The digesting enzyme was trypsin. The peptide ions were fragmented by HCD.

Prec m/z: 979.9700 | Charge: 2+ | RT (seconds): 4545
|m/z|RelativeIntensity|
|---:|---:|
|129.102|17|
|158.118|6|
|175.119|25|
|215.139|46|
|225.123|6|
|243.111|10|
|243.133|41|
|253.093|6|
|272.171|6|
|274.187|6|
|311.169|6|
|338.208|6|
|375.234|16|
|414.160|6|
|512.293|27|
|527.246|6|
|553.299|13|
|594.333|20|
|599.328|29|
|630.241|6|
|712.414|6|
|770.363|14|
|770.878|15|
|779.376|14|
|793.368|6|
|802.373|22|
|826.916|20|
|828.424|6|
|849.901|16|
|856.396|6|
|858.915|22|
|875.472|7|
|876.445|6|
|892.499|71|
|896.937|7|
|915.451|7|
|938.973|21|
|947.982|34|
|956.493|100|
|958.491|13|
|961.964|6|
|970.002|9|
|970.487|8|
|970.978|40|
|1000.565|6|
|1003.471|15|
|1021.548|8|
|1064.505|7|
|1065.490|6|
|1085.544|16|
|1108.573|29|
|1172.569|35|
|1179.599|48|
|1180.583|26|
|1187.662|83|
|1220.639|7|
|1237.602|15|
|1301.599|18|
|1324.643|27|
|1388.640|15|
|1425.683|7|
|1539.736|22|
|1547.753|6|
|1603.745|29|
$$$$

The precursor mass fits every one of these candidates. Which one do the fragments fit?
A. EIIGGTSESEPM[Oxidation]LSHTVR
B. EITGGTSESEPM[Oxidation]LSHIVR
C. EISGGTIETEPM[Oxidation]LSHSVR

A

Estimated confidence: firm
Fragment ions:
* 175.119 = y1
* 215.139 = a2
* 225.123 = b2-H2O
* 243.133 = b2
* 274.187 = y2
* 338.208 = b3-H2O
* 375.234 = y3
* 512.293 = y4
* 553.299 = b6-H2O
* 599.328 = y5
* 712.414 = y6
* 793.368 = y15-H2O^2
* 802.373 = y15^2
* 826.916 = y16-CH4SO^2
* 849.901 = y16-H2O^2
* 856.396 = b9-H2O
* 858.915 = y16^2
* 892.499 = y8-CH4SO
* 915.451 = y17^2
* 947.982 = precursor-CH4SO^2
* 956.493 = y8
* 970.978 = precursor-H2O^2
* 1003.471 = b10
* 1085.544 = y9
* 1108.573 = y10-CH4SO
* 1172.569 = y10
* 1301.599 = y11
* 1324.643 = y12-CH4SO
* 1388.640 = y12
* 1539.736 = y15-CH4SO
* 1603.745 = y15